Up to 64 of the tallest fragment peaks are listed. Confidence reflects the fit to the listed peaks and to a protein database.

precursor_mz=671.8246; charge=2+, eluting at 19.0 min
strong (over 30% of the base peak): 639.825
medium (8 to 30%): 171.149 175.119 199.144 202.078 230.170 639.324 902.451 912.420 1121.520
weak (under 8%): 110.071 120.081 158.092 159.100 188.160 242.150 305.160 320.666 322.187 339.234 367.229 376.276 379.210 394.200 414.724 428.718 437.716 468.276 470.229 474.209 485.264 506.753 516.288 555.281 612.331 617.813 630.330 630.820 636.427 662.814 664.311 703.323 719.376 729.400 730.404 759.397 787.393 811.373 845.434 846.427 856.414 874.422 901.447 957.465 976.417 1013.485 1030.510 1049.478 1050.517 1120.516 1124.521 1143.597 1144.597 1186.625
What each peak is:
- 175.119: y1
- 322.187: y2
- 703.323: y5
- 976.417: y8
- 367.229: b1
- 468.276: b2
- 320.666: b4(2+)
- 787.393: b5
- 394.200: b5(2+)
- 874.422: b6
- 437.716: b6(2+)
- 158.092: y1-NH3
- 305.160: y2-NH3
- 639.324: y5-CH4SO
- 811.373: y7-CH4SO
- 912.420: y8-CH4SO
- 856.414: b6-H2O
- 957.465: b7-CH4SO
- 339.234: a1
- 759.397: a5
- 846.427: a6
- 639.825: p-CH4SO(2+)
- 662.814: p-H2O(2+)
- 110.071: H immonium
- 120.081: F immonium
- 230.170: tag ion
Best match: (tmt)-HTGDFSM(ox)FR [99%]
Modified residues: a TMT 6/10/11-plex tag on the N-terminus and oxidation on M7; Molecular formula: C56[13C]4H88N15[15N]O17S; Calculated monoisotopic mass: 1341.6339 Da; Share of listed intensity explained: 54%

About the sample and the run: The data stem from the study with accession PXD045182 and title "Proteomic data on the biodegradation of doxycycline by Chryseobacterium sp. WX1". Organism(s): Chryseobacterium sp. P567. Recorded for this sample: strain: WX1; material: cells; time: 24 h; medium: doxycycline degradation medium. Protease: trypsin. The mass spectrometer used was Orbitrap Exploris 480, with HCD as the fragmentation method.